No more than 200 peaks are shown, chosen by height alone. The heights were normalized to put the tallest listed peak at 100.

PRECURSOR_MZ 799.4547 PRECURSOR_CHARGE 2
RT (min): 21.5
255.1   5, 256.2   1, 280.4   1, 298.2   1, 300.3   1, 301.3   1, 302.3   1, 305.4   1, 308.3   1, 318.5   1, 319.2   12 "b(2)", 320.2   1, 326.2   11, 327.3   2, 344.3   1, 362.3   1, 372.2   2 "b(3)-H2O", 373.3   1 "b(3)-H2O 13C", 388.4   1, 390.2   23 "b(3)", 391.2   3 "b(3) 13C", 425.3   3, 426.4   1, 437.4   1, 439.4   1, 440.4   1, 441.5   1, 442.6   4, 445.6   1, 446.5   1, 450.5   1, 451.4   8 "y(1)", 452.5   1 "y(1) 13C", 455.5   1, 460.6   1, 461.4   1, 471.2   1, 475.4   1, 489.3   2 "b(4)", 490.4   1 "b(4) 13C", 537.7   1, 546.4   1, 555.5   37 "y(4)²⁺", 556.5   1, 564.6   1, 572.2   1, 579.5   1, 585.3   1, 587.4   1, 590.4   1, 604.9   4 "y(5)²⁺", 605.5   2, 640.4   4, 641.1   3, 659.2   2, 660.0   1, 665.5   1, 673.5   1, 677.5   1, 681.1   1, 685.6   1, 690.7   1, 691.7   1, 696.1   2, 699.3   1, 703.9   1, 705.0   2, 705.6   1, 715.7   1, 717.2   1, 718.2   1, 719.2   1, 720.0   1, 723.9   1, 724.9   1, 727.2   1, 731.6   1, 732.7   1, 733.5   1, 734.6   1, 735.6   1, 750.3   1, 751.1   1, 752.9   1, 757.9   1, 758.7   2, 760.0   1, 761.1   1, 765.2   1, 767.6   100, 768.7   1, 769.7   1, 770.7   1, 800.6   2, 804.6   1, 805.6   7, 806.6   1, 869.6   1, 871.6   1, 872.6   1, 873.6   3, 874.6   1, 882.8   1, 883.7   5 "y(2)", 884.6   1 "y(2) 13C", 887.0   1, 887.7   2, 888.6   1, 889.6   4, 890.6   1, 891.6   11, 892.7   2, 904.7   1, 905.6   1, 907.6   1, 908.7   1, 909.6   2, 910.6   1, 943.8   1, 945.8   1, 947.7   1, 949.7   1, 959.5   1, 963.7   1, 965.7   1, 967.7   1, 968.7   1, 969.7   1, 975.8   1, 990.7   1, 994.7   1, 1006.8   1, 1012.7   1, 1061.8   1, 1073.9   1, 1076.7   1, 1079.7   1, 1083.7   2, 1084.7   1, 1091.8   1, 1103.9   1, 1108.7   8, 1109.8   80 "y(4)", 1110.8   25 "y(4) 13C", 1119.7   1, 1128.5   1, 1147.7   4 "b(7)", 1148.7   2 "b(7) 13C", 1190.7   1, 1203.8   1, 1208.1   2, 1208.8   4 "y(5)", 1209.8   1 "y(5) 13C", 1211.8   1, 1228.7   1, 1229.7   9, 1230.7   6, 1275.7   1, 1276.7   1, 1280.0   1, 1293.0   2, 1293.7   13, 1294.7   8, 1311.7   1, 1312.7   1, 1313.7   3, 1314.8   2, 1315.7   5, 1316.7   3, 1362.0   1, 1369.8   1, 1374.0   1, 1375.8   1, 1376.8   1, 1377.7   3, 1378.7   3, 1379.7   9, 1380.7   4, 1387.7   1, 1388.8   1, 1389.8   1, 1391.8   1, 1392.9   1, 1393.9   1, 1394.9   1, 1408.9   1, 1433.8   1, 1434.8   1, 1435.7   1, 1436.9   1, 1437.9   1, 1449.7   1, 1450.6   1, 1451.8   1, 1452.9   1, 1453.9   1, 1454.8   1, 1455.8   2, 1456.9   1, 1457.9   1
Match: [+42.0106]-M[+15.9949]EAVPEK[+304.2054]K[+304.2054], confident
Mods: acetylation on the N-terminus, oxidation on M1, an iTRAQ 8-plex tag on K7 and an iTRAQ 8-plex tag on K8
Formula: C56[13C]14H120N16[15N]2O21S
Calculated mass: 1596.9007 Da
Order taken from the database: M1-E2, P5-E6

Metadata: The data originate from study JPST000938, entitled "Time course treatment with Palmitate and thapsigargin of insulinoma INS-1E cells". The sample was obtained from Rattus rattus. The proteins had been digested by trypsin. Instrument = LTQ Orbitrap Velos; fragmentation = CID. Fragment m/z values are accurate only to about 0.5.